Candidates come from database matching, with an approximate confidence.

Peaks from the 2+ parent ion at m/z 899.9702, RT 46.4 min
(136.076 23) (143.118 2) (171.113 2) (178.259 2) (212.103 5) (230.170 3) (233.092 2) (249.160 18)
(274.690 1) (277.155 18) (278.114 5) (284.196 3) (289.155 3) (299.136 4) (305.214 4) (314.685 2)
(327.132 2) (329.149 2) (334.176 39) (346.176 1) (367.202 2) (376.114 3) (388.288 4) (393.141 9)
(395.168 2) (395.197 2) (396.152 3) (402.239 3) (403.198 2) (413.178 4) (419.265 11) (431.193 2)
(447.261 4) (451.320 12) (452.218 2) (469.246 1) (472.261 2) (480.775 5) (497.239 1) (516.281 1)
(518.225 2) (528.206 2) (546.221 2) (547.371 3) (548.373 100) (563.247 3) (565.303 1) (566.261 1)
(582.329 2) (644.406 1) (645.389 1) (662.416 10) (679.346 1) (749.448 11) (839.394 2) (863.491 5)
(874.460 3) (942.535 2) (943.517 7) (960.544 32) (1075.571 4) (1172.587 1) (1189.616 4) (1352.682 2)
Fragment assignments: 451.32 y1 | 548.37 y2 | 662.42 y3 | 749.45 y4 | 863.49 y5 | 960.54 y6 | 480.78 y6++ | 1075.57 y7 | 1189.62 y8 | 1352.68 y9 | 277.16 b2 | 334.18 b3 | 447.26 b4 | 839.39 b7 | 644.41 y3-H2O | 645.39 y3-NH3 | 942.54 y6-H2O | 943.52 y6-NH3 | 472.26 y6-NH3++ | 1172.59 y8-NH3 | 249.16 a2 | 419.27 a4 | 143.12 internal-LG-CO | 171.11 internal-LG | 212.10 internal-PN | 278.11 internal-YN | 284.20 internal-LGL | 299.14 internal-PNS | 327.13 internal-NDP | 393.14 internal-YND | 413.18 internal-PNSN | 136.08 imm. Y | 305.21 cleaved tag
Possible identities: {"YLGLYNDPNSNPK[TMTpro]": "99%"}
PTMs: a TMTpro tag on K13; Precursor error: +2.0 ppm; Intensity explained: 84%; Bonds covered: 11 of 12; Species: Mus musculus; Order not fixed by the main ion series: Y1-L2

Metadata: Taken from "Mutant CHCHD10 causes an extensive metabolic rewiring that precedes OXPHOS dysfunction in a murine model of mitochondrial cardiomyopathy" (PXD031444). Sample: Mus musculus. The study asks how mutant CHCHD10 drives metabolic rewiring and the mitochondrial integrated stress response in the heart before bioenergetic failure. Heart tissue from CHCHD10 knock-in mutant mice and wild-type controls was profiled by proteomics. Sample details: material: heart. Proteins were cut into peptides with trypsin. MS2 spectra: HCD, acquired on Orbitrap Fusion Lumos.